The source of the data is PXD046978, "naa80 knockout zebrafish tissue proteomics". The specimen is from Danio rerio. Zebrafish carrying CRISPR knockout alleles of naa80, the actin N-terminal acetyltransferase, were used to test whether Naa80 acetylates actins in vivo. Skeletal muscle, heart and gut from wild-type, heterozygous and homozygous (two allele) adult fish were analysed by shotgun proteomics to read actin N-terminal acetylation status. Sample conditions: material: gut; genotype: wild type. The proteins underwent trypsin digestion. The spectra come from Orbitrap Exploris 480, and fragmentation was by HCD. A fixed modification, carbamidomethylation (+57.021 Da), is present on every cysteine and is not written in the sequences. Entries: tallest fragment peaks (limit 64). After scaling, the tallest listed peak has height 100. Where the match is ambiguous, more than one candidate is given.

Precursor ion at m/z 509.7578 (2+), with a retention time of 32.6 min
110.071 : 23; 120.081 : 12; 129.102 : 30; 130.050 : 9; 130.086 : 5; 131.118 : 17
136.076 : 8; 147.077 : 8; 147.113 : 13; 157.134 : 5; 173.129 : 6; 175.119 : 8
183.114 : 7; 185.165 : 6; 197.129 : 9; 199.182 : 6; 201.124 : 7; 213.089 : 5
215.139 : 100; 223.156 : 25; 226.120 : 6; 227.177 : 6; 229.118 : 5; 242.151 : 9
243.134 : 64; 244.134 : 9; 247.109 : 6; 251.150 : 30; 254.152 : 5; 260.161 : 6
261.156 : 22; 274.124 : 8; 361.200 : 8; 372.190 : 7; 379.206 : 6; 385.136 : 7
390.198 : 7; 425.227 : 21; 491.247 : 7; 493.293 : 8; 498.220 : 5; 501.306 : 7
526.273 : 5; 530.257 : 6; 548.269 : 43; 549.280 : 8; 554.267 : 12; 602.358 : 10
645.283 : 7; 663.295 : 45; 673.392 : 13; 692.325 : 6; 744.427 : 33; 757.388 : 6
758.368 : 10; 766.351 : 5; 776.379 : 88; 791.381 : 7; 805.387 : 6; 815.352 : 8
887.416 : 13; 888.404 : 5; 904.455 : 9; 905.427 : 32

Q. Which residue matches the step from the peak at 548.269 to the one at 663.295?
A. gap=115.026; residue=aspartate (D); residue mass=115.027

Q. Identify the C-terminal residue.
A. K, lysine.

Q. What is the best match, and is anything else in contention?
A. LELDGTENK (99%)

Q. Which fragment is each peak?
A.
y1-H2O 129.10
y1-NH3 130.09
y1 147.11
int LD-CO 201.12
a2 215.14
int LD 229.12
b2 243.13
y2 261.16
y3-H2O 372.19
y3 390.20
y4 491.25
y5-H2O 530.26
y5 548.27
y6-H2O 645.28
y6 663.30
y7 776.38
y8-H2O 887.42
y8-NH3 888.40
y8 905.43